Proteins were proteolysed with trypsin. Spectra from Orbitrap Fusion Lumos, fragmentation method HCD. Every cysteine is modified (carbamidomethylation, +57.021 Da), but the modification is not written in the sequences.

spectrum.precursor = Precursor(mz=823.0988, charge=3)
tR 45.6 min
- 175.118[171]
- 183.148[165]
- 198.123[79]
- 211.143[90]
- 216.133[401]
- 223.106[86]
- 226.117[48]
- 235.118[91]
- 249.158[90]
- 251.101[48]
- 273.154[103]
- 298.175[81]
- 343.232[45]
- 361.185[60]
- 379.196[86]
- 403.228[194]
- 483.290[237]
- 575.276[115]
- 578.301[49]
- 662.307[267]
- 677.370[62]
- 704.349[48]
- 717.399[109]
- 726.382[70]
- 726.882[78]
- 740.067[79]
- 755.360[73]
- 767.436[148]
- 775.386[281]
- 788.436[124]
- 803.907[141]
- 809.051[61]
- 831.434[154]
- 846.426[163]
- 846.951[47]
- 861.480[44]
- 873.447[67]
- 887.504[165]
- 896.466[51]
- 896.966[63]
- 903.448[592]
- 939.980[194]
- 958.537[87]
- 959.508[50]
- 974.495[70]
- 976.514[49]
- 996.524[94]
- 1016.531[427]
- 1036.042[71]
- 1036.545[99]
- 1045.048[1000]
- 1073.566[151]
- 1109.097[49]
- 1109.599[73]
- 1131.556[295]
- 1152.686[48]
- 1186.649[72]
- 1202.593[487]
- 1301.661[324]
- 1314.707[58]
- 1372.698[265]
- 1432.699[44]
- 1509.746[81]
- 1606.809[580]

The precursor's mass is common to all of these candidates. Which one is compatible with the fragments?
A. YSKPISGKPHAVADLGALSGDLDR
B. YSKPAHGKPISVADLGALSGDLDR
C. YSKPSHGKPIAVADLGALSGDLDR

A, that is, YSKPISGKPHAVADLGALSGDLDR. Counting the matched b and y ions gives 26 for A, 18 for B and 19 for C.

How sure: confident
Assignments:
175.118 → y1
183.148 → internal PI-CO
198.123 → internal SK-H2O
211.143 → internal PI
216.133 → internal SK
223.106 → a2
235.118 → internal PH
251.101 → b2
273.154 → internal SGK
298.175 → internal PIS
361.185 → b3-H2O
379.196 → b3
403.228 → y3
483.290 → internal PISGK
575.276 → y5
662.307 → y6
726.382 → b14++
726.882 → b14++ 13C
775.386 → y7
803.907 → y16++
846.426 → y8
846.951 → b17++
861.480 → b8
896.466 → y18++
896.966 → y18++ 13C
903.448 → y9
939.980 → y19++
958.537 → b9
996.524 → y20++
1016.531 → y10
1036.042 → y21-H2O++
1036.545 → y21-NH3++
1045.048 → y21++
1109.097 → y22++
1109.599 → y22++ 13C
1131.556 → y11
1202.593 → y12
1301.661 → y13
1372.698 → y14
1509.746 → y15
1606.809 → y16